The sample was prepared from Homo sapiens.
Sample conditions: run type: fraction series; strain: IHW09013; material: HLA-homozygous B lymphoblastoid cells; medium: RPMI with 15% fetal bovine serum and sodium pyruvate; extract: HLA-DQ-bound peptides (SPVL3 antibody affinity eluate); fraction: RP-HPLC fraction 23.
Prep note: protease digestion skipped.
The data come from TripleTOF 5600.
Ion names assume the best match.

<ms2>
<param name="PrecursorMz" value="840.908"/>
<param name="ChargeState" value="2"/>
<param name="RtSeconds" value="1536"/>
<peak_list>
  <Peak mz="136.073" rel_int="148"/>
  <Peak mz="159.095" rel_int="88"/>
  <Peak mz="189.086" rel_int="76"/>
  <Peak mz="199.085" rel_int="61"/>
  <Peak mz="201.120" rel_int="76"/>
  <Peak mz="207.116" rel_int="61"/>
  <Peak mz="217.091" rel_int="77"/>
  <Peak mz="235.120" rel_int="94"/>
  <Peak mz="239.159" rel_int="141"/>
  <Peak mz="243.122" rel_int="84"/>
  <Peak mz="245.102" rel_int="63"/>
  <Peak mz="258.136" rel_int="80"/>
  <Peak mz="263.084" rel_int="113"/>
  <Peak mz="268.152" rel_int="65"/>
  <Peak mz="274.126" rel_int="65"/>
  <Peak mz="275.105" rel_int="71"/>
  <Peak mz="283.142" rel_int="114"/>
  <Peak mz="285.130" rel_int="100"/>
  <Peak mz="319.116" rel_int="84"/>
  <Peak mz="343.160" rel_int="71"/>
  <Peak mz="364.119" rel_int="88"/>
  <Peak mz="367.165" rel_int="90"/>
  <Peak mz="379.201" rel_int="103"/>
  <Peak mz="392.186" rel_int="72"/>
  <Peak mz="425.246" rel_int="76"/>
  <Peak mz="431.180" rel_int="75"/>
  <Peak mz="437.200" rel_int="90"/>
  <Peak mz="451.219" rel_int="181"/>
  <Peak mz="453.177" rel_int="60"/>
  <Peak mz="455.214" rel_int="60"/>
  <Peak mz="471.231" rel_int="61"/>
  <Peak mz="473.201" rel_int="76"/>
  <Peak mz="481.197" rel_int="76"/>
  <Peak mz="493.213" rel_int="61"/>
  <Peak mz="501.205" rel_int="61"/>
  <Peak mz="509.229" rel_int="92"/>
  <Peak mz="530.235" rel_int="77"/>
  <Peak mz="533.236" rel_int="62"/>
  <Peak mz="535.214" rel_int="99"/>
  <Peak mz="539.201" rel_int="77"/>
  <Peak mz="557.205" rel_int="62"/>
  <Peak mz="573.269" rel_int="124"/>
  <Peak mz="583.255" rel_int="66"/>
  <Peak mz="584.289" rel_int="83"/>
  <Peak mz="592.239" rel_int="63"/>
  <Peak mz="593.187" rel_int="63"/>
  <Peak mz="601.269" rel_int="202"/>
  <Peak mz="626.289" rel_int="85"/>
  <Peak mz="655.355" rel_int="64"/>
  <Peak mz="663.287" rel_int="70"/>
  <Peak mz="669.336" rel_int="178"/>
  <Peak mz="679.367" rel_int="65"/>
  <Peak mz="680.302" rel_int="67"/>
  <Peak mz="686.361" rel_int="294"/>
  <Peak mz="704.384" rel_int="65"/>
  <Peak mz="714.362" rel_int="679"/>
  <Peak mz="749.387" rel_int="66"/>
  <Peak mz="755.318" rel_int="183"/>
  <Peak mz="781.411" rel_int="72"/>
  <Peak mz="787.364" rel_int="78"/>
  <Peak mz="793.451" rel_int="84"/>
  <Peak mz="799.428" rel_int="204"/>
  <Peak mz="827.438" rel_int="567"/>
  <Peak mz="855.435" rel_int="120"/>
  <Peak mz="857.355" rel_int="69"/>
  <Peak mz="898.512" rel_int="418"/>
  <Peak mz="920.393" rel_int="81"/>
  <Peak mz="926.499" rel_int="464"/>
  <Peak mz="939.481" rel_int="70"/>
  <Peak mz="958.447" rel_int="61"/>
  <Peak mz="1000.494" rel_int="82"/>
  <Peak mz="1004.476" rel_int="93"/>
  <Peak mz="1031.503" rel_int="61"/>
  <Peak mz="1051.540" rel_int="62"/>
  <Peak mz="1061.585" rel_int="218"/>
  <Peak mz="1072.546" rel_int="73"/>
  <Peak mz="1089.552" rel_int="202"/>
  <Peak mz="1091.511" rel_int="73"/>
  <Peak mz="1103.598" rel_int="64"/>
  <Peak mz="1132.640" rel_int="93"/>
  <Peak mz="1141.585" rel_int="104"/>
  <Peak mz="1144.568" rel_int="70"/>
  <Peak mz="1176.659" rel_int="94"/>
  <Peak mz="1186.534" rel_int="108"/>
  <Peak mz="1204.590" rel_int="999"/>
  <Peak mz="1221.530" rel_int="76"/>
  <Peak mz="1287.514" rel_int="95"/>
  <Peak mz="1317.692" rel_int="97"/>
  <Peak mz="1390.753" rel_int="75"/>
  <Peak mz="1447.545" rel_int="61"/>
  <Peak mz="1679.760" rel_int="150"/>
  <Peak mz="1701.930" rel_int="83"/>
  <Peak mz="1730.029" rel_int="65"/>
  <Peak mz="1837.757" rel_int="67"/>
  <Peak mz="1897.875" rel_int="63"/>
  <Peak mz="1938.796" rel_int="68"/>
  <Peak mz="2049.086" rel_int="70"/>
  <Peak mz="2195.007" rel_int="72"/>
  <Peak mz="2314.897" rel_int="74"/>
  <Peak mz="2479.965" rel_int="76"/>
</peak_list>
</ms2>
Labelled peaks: 136.073 immonium Y, 263.084 y2, 473.201 b4, 530.235 b5, 573.269 a6, 583.255 b6-H2O, 592.239 y5, 601.269 b6, 686.361 a7, 714.362 b7, 755.318 y6, 827.438 b8, 898.512 a9, 926.499 b9, 1072.546 b10-NH3, 1089.552 b10, 1204.590 b11, 1317.692 b12
Possible identities:
1. RDSNGAILVYDITDE (99%)
PTMs: none
Molecular formula: C71H113N19O28
Calculated monoisotopic mass: 1679.8002 Da
Intensity explained: 41%
Protein match: Ras-related protein Rab-21 (RAB21, Q9UL25)
Residues: 90-104
Taxon: Homo sapiens
Observed mass: 1679.801 Da
Residues the ladder does not order: R1-N4, D14-E15